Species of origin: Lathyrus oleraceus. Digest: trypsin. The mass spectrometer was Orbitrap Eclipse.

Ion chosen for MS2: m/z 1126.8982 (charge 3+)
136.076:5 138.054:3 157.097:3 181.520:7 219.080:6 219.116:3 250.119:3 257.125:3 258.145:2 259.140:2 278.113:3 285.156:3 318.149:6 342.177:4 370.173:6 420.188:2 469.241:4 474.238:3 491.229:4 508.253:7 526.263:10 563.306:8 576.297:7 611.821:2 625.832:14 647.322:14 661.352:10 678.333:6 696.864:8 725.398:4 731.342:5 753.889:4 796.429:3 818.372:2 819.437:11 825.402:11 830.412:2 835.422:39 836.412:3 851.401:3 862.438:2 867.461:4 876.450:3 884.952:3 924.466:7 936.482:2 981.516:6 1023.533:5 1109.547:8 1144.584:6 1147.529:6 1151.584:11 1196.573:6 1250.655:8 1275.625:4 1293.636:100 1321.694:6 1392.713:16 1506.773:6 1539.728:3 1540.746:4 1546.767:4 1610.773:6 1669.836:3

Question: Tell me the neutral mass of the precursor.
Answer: That works out to 3377.673 Da: (m/z − 1.00728) × 3.

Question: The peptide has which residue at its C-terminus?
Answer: K, that is, lysine.

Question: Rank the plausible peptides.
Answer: {"VGQGPSPPVGFQVAANYVAM(+15.99)VPSGQVFDSSLEK": 0.99}

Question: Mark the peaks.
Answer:
* 136.076 = imm(Y)
* 157.097 = b2
* 219.080 = internal AM(+15.99)
* 250.119 = internal NY-CO
* 257.125 = internal AAN
* 258.145 = y2-H2O
* 278.113 = internal NY
* 285.156 = b3
* 318.149 = internal VAM(+15.99)
* 342.177 = b4
* 370.173 = internal QGPS
* 420.188 = internal AANY
* 469.241 = internal PSGQV
* 508.253 = b6-H2O
* 526.263 = b6
* 563.306 = y5
* 647.322 = y12²⁺
* 678.333 = y6
* 696.864 = y13²⁺
* 819.437 = b9
* 825.402 = y7
* 876.450 = b10
* 924.466 = y8
* 1023.533 = b11
* 1109.547 = y10
* 1151.584 = b12
* 1196.573 = y11
* 1250.655 = b13
* 1275.625 = y12-H2O
* 1293.636 = y12
* 1321.694 = b14
* 1392.713 = b15
* 1506.773 = b16
* 1539.728 = y14
* 1546.767 = y15-CH4SO
* 1610.773 = y15
* 1669.836 = b17